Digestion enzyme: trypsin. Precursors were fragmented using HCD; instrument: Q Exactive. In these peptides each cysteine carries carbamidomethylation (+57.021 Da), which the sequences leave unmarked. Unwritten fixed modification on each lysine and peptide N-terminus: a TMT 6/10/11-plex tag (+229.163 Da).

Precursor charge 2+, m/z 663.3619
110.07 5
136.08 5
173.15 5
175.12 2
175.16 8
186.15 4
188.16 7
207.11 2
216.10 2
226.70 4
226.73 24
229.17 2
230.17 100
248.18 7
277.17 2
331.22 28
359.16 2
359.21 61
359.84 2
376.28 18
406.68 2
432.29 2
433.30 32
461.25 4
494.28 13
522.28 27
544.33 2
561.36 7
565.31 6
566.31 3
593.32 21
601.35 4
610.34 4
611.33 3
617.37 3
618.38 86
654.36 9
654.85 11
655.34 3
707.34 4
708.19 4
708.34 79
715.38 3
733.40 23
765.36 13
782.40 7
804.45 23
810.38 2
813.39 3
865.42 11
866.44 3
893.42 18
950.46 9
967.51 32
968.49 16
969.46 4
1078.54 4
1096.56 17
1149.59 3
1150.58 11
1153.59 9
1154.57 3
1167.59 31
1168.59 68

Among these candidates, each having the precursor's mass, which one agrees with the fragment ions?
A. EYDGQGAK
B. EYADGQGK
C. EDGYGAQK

Option B. In terms of matched b and y ions, the counts are 6 for A, 13 for B and 4 for C.

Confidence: near certain
Annotation:
- 230.17: cleaved tag
- 618.38: y4
- 708.34: b4
- 359.21: b1
- 967.51: y7
- 433.30: y2
- 331.22: a1
- 522.28: b2
- 804.45: y6
- 733.40: y5
- 593.32: b3
- 893.42: b6
- 376.28: y1
- 765.36: b5
- 494.28: a2
- 654.85: precursor-NH3++
- 865.42: a6
- 654.36: precursor-H2O++
- 561.36: y3
- 565.31: a3
- 136.08: imm. Y
- 601.35: y4-NH3
- 655.34: precursor-NH3++ 13C
- 866.44: a6 13C
- 544.33: y3-NH3